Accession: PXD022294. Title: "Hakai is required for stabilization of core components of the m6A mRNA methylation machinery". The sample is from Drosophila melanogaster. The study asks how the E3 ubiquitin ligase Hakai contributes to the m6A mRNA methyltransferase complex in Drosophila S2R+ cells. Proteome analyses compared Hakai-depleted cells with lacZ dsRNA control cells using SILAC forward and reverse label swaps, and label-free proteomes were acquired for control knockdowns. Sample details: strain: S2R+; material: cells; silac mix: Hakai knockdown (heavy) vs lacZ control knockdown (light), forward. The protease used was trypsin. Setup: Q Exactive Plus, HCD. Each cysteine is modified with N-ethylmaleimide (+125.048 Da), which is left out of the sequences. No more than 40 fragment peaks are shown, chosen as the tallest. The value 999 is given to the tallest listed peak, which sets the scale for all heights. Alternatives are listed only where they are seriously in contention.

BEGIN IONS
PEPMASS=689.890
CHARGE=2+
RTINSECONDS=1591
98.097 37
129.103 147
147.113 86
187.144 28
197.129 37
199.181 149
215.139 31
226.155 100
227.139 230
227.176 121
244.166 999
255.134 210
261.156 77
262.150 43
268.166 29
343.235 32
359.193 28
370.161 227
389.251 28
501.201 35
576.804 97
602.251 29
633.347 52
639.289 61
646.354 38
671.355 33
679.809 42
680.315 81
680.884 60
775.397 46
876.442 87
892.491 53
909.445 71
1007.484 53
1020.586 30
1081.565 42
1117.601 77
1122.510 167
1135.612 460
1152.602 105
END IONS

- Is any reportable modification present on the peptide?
  None to report.

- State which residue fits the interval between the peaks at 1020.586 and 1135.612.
  The residue matching the gap of 115.026 is aspartate (D), residue mass 115.027.

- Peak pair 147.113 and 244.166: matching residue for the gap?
  Measured gap 97.053 versus residue mass 97.053: a match to proline (P).

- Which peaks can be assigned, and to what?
  147.11: y(1) +K; 244.17: y(2) +P; 359.19: y(3) +D; 1081.57: y(10); 1152.60: y(11) +A; 576.80: y(11)^2+; 633.35: y(12)^2+ +L; 227.18: b(2) +IL; 892.49: b(9); 1020.59: b(10) +K; 1135.61: b(11) +D; 129.10: y(1)-H2O; 226.16: y(2)-H2O; 227.14: y(2)-NH3; 1117.60: b(11)-H2O; 199.18: a(2); 680.88: p-H2O^2+

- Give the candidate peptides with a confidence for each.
  ILAGTAEHVKDPK, 99%

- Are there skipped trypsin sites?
  Missed after K10; count 1.

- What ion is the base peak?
  Peak m/z 244.166 -> y(2): the last 2 residues (PK), charge 1+.

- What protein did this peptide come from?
  GM12308p (CG32549-RA, D0IQG9), residues 653 to 665 (shared; other genes: 1).